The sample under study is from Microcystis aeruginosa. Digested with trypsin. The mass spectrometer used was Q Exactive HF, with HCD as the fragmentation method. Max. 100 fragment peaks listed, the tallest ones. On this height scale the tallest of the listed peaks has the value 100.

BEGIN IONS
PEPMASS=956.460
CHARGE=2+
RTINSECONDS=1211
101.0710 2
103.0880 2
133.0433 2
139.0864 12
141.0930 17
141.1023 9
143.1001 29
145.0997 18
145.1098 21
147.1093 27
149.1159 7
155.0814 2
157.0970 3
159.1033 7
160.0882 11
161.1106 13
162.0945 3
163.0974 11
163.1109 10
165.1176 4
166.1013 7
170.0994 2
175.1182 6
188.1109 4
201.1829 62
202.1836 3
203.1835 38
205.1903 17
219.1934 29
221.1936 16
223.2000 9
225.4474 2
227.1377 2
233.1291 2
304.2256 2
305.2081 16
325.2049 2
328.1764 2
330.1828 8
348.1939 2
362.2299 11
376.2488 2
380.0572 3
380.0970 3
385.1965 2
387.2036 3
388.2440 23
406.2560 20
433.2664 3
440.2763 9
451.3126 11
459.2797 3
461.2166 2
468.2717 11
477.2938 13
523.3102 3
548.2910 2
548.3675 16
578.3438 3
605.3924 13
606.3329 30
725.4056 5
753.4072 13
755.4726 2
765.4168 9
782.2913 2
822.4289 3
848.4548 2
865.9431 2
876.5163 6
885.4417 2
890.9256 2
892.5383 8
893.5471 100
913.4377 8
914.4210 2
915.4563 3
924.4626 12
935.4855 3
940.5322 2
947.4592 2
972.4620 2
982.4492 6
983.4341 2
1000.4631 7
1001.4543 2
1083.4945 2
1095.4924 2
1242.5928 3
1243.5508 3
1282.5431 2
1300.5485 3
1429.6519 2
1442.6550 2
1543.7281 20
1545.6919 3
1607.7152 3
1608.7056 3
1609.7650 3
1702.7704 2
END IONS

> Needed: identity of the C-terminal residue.
Lysine, symbol K.

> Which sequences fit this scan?
(itraq8)-TAEFC(cam)SM(ox)C(cam)GPK(itraq8) (confident, 99%)

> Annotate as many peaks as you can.
b3 at 606.3329 | b1 at 406.2560 | y2 at 548.3675 | cleaved tag at 305.2081 | b4 at 753.4072 | b2 at 477.2938 | y3 at 605.3924 | precursor-CH4SO++ at 924.4626 | y1 at 451.3126 | y4 at 765.4168 | b5 at 913.4377 | b6 at 1000.4631 | b6-H2O at 982.4492 | a4 at 725.4056 | b2-H2O at 459.2797 | a3 at 578.3438 | b9-CH4SO at 1300.5485 | y6-CH4SO at 935.4855 | y5-CH4SO at 848.4548 | a5 at 885.4417 | imm(C(cam)) at 133.0433 | b7-CH4SO at 1083.4945 | a6 at 972.4620 | y10-CH4SO at 1442.6550 | precursor-H2O++ at 947.4592

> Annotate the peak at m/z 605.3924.
Identity of m/z 605.3924: y3 - the last 3 residues (GPK), charge 1+.

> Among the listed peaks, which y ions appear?
y1, y2, y3 and y4.

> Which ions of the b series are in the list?
b1, b2, b3, b4, b5 and b6.

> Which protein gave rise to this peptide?
Phosphomethylpyrimidine synthase (thiC, B0JSK4), residues 419 to 429.